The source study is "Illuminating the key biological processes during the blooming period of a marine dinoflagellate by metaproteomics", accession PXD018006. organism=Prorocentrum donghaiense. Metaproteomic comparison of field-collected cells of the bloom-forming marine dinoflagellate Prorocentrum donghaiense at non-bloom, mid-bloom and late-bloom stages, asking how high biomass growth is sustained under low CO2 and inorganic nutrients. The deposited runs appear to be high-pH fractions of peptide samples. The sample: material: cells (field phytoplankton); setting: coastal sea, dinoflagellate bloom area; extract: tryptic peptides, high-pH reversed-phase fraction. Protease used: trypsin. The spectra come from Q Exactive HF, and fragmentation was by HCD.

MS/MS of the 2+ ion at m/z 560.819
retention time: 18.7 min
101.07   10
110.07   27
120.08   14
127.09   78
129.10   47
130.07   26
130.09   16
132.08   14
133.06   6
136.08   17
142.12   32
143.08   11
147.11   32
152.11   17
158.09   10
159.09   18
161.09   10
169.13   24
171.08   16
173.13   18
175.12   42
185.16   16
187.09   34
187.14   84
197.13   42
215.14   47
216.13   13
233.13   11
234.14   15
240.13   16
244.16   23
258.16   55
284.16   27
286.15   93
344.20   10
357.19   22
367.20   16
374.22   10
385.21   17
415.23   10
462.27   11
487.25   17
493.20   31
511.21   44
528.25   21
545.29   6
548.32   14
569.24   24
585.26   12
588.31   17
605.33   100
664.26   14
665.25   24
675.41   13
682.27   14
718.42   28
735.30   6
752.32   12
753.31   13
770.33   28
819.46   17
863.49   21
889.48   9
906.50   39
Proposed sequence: LTSTLGTTK(carb)R
Estimated confidence: probable, 90%
Other contenders: none close
Chemical formula: C46H85N15O17; Monoisotopic mass: 1119.6248 Da; Cleavages seen: 6 of 9; From protein: Eukaryotic translation initiation factor 2A (PCOR1329_LOCUS59805, A0ABN9VQ64); Protein positions: 254-263
Peaks accounted for: y1-NH3 (158.09), y1 (175.12), a2 (187.14), b2-H2O (197.13), b2 (215.14), b3-H2O (284.16), b4-H2O (385.21), y4 (548.32), y5-NH3 (588.31), y5 (605.33), y6 (718.42), y7 (819.46), y8-NH3 (889.48), y8 (906.50)